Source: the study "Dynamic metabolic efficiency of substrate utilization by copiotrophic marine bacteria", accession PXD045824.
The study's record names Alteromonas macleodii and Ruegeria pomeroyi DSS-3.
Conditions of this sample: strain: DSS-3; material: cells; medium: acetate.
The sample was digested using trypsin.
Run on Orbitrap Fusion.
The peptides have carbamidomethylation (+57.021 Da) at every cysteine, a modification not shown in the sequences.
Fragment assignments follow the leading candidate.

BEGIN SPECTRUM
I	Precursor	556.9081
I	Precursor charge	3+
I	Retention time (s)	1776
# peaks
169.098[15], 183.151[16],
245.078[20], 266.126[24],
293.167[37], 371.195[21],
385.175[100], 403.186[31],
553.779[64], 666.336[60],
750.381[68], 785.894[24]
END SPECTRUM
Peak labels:
b2: 266.126
b3: 403.186
b6++: 371.195
y2-H2O: 245.078
b3-H2O: 385.175
Sequences that fit:
1) HQHPLQCTM(+15.99)EKED, probability 90%
PTMs: oxidation on M9 | Chemical formula: C67H105N21O25S2 | Precursor mass error: -0.4 ppm | Intensity explained: 41% | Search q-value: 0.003